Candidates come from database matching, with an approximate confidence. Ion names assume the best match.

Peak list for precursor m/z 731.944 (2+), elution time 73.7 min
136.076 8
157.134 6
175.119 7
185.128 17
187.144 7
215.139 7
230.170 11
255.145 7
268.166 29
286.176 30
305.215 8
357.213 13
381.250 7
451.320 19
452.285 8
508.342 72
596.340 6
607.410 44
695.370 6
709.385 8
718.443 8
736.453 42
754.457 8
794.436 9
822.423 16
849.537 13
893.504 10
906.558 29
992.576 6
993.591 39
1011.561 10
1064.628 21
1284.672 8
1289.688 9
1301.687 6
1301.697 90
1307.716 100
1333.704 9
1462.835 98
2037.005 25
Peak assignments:
mz,ion
508.342,y_2+
607.410,y_3+
736.453,y_4+
993.591,y_7+
286.176,b_3+
268.166,b_3-H2O+
906.558,y_6+
1064.628,y_8+
451.320,y_1+
185.128,b_2+
357.213,internal ATLA
849.537,y_5+
305.215,intact tag
452.285,b_5-H2O+
718.443,y_4-H2O+
381.250,b_4-H2O+
215.139,internal TL
187.144,internal TL-CO
157.134,a_2+
596.340,b_7-H2O+
Call: IATLASGLEVGK(+304.21)
Probability correct: 0.99
Modified residues: a TMTpro tag on K12
Molecular formula: C59[13C]7H116N14[15N]2O20
Backbone bonds with an ion: 10 of 11
Protein match: Sodium/potassium-transporting ATPase subunit alpha-3 (Atp1a3, P06687)
Organism: Rattus norvegicus
Residues whose order the peaks leave open: I1-A2

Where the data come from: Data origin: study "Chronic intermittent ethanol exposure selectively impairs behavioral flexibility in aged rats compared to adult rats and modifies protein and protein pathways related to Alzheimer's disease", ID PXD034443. The material is from Rattus norvegicus. The proteins were cleaved with trypsin. Instrument | Q Exactive HF.